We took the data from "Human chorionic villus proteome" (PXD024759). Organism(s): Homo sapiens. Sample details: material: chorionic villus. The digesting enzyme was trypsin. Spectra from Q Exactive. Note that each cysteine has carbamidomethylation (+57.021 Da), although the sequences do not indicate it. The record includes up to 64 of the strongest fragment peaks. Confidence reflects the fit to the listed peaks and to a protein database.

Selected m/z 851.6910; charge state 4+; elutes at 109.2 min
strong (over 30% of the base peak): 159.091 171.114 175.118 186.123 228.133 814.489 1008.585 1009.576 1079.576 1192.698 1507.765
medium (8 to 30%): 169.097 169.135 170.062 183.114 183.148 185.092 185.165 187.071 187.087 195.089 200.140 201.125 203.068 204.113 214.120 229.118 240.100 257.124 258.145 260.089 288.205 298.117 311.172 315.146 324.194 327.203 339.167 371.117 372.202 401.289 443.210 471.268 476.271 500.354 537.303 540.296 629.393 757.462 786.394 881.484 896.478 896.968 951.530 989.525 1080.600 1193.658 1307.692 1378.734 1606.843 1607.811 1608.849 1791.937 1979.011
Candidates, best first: {"GLSDGEWQQVLNVWGKVEADIAGHGQEVLIR": 0.99}
PTMs: none
Elemental formula: C151H235N43O47
Error: +0.8 ppm
Explained intensity: 65%
Cleavages seen: 18 of 30
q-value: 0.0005
From protein: Myoglobin (MB, P68082)
Location: 2-32
Observed mass: 3402.735 Da
Residues whose order the peaks leave open: G1-L2, D4-V13, G15-K16, A22-G23
Assignments: 175.12 is y1 | 288.21 is y2 | 401.29 is y3 | 500.35 is y4 | 629.39 is y5 | 757.46 is y6 | 814.49 is y7 | 951.53 is y8 | 476.27 is y8++ | 1079.58 is y10 | 540.30 is y10++ | 1192.70 is y11 | 1307.69 is y12 | 1378.73 is y13 | 1507.77 is y14 | 1606.84 is y15 | 1791.94 is y17 | 896.48 is y17++ | 989.53 is y18++ | 171.11 is b2 | 258.15 is b3 | 1193.66 is y22-NH3++ | 186.12 is internal GK | 187.07 is internal GE | 200.14 is internal QV-CO | 228.13 is internal QV | 229.12 is internal VE | 257.12 is internal QQ | 260.09 is internal SDG | 315.15 is internal WQ | 327.20 is internal VLN | 372.20 is internal WGK | 471.27 is internal VWGK | 159.09 is W immonium